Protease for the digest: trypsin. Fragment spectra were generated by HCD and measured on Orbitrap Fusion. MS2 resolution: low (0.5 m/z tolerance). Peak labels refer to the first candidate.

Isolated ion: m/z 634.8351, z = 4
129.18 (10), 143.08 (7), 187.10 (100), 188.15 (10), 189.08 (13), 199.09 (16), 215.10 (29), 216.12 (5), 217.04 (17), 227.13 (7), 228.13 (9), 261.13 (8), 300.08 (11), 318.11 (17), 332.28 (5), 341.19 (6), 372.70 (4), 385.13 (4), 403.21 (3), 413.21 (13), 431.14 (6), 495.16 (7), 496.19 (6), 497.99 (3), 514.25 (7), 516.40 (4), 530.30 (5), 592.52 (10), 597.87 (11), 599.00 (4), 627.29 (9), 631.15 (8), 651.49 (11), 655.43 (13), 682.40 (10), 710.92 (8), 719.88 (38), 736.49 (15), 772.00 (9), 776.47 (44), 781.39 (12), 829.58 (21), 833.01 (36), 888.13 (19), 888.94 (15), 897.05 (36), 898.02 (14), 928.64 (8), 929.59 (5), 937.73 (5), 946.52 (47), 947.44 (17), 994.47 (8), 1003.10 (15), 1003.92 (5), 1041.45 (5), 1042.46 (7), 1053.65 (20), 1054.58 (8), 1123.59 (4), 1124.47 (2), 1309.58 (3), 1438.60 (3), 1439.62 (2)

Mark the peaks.
129.18 = y1-H2O | 187.10 = a2 | 215.10 = b2 | 261.13 = y2 | 332.28 = y3 | 403.21 = a4 | 413.21 = b4-H2O | 431.14 = b4 | 495.16 = y4 | 497.99 = y8²⁺ | 514.25 = b5-H2O | 597.87 = y10²⁺ | 627.29 = b6-H2O | 655.43 = y11²⁺ | 710.92 = y12-H2O²⁺ | 719.88 = y12²⁺ | 772.00 = b14²⁺ | 776.47 = y13²⁺ | 833.01 = y14²⁺ | 888.13 = y15-H2O²⁺ | 897.05 = y15²⁺ | 946.52 = y16²⁺ | 994.47 = y8 | 1003.10 = y17²⁺ | 1053.65 = y18²⁺ | 1123.59 = y9 | 1124.47 = y9+i | 1309.58 = y11 | 1438.60 = y12 | 1439.62 = y12+i

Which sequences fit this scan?
TLSETIVQLIEDAENKEKYANK [very strong]

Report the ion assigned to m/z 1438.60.
The ion y12 accounts for m/z 1438.60: the last 12 residues (EDAENKEKYANK), charge 1+.